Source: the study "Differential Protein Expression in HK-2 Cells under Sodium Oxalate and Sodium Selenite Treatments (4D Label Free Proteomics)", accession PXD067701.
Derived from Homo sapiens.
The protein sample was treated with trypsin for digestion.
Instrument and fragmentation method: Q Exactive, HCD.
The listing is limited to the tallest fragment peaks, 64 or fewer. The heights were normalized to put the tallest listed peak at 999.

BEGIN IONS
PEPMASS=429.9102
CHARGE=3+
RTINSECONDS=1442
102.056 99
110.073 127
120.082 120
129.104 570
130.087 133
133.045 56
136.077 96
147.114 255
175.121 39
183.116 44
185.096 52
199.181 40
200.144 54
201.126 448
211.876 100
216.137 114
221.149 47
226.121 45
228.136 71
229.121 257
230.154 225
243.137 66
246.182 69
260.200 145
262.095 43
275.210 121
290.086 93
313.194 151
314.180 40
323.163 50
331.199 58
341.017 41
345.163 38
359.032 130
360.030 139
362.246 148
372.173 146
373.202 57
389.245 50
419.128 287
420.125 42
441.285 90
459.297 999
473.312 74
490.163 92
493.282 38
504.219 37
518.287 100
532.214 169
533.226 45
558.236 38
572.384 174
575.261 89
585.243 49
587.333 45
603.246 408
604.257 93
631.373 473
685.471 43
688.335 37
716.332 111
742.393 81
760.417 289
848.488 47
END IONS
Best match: C[Carbamidomethyl]EEIAIIPSKK [high]
Precursor error: +14.2 ppm; Backbone bonds with an ion: 9 of 10; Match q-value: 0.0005; From protein: Small ribosomal subunit protein eS17 (RPS17, P08708); Protein positions: 35-45; Taxon: Homo sapiens; Observed mass: 1286.709 Da; Residues whose order the peaks leave open: C1-E2
Peak labels: 459.30 y4; 129.10 y1-H2O; 603.25 b5; 419.13 b3; 147.11 y1; 230.15 y4++; 572.38 y5; 532.21 b4; 313.19 internal PSK; 362.25 y3; 130.09 y1-NH3; 275.21 y2; 716.33 b6; 102.06 E immonium; 290.09 b2; 441.29 y4-H2O; 133.05 a1; 585.24 b5-H2O; 221.15 y4-H2O++; 685.47 y6; 504.22 a4